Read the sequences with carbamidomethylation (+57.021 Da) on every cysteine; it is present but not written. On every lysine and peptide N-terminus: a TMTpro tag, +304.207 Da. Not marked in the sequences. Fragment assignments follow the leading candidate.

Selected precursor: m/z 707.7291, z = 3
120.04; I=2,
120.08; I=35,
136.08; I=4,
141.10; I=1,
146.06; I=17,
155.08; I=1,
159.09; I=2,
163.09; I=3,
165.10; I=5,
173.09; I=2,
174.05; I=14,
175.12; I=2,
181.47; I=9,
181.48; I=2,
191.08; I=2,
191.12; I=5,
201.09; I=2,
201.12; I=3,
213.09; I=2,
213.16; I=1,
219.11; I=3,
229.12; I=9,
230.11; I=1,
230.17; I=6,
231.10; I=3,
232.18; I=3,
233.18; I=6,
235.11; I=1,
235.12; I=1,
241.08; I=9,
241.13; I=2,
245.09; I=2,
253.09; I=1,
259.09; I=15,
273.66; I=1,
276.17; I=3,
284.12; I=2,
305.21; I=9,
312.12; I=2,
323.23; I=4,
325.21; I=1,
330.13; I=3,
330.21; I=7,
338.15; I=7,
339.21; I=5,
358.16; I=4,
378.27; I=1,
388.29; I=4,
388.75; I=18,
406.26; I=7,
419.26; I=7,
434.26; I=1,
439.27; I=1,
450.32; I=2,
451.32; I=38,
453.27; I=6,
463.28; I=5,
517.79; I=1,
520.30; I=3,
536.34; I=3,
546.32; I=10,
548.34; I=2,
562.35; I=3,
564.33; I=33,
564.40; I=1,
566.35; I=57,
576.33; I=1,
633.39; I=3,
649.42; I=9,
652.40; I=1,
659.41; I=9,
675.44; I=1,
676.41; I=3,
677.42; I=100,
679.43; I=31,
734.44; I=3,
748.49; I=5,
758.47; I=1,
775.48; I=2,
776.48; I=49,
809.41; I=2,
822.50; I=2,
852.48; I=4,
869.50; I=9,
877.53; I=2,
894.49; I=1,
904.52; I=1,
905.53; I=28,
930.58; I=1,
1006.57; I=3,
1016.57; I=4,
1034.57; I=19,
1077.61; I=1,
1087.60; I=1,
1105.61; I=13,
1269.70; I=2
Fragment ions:
677.42 → b4
566.35 → y2
776.48 → b5
451.32 → y1
120.08 → immonium F
564.33 → b3
679.43 → y3
905.53 → b6
1034.57 → b7
259.09 → internal EE
1105.61 → b8
546.32 → b3-H2O
229.12 → internal VE
649.42 → a4
869.50 → y4
659.41 → b4-H2O
241.08 → internal EE-H2O
305.21 → whole tag
338.15 → internal FW[+3.9949]
406.26 → b1
748.49 → a5
191.12 → internal AF-CO
463.28 → b2
358.16 → internal VEE
1016.57 → y5
852.48 → y4-NH3
201.12 → internal VE-CO
536.34 → a3
1006.57 → a7
231.10 → internal EE-CO
219.11 → internal AF
330.13 → internal EEA
312.12 → internal EEA-H2O
877.53 → a6
201.09 → internal EA
173.09 → internal EA-CO
548.34 → y2-H2O
159.09 → immonium W
1077.61 → a8
213.16 → internal LV
1087.60 → y6
378.27 → a1
758.47 → b5-H2O
Peptide candidates:
#1 TGTLVEEAFW[+3.9949]IDK (prob. 90%)
Modified residues: oxidation to kynurenine on W10 | Formula: C85[13C]14H155N17[15N]4O29 | Matched intensity: 76% | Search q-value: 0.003 | Observed mass: 2120.165 Da | Stretches of unproven order: none

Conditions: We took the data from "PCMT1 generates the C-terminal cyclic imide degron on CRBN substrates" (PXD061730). The study's record names Homo sapiens and Mus musculus. Sample conditions: run type: fraction series; material: hippocampus; tmt channels: wild type and Crbn knockout mice (4 each); fraction: 10. Digestion of the proteins employed trypsin. Spectra were acquired by HCD fragmentation; the instrument was Orbitrap Eclipse.